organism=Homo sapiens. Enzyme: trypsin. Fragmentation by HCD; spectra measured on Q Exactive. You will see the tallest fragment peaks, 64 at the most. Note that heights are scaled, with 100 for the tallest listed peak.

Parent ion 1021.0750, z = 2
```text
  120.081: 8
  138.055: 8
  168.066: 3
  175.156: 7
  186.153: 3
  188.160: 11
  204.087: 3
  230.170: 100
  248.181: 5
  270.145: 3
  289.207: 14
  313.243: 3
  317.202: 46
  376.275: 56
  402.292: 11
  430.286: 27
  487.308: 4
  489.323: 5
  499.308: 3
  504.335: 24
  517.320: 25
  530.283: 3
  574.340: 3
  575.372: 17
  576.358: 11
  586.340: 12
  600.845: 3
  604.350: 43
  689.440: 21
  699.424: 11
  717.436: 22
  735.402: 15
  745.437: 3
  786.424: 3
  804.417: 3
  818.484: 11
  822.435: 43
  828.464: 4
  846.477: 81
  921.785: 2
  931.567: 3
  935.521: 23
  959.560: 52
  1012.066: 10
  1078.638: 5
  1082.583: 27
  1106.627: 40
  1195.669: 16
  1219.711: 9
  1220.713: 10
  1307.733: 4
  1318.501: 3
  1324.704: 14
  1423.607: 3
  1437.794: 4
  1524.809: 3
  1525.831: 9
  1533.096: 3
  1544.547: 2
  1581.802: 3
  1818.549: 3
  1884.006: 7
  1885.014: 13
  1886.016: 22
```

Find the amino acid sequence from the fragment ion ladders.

The precursor is at m/z 1021.0750, its charge is 2+, and its neutral mass is 2040.135 Da.

Series: y; read from: C-terminus; start: water plus a proton (19.018):
y1 376.275: +357.257 = K(+229.16)
y2 504.335: +128.060 = Q
y3 575.372: +71.037 = A
y4 735.402: +160.030 = C(+57.02)
y5 822.435: +87.033 = S
y6 935.521: +113.086 = L/I
y7 1082.583: +147.062 = F
y8 1195.669: +113.086 = L/I
y9 1324.704: +129.035 = E
y10 1437.794: +113.090 = L/I
Last y ion to whole peptide (MH+): 603.35 = residues left unassigned

b series, read from the N-terminus, starting from a proton (1.007):
b1 317.202: +316.195 = S with the terminal +229.16
b2 430.286: +113.084 = L/I
b3 517.320: +87.034 = S
b4 604.350: +87.030 = S
b5 717.436: +113.086 = L/I
b6 846.477: +129.041 = E
b7 959.560: +113.083 = L/I
b8 1106.627: +147.067 = F
b9 1219.711: +113.084 = L/I

The matching sequence is (tmt)-SLSSLELFLSC(cam)AQK(tmt), which has a calculated mass of 2040.133 Da. Caveat: nothing in these steps tells L from I.

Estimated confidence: 99%
Fragment ions: 120.081 = immonium F, 230.170 = intact tag, 289.207 = a1, 317.202 = b1, 376.275 = y1, 402.292 = a2, 430.286 = b2, 487.308 = y2-NH3, 489.323 = a3, 499.308 = b3-H2O, 504.335 = y2, 517.320 = b3, 575.372 = y3, 576.358 = a4, 586.340 = b4-H2O, 604.350 = b4, 689.440 = a5, 699.424 = b5-H2O, 717.436 = b5, 735.402 = y4, 804.417 = y5-H2O, 818.484 = a6, 822.435 = y5, 828.464 = b6-H2O, 846.477 = b6, 931.567 = a7, 935.521 = y6, 959.560 = b7, 1012.066 = precursor-H2O^2+, 1078.638 = a8, 1082.583 = y7, 1106.627 = b8, 1195.669 = y8, 1219.711 = b9, 1220.713 = b9 iso1, 1324.704 = y9, 1437.794 = y10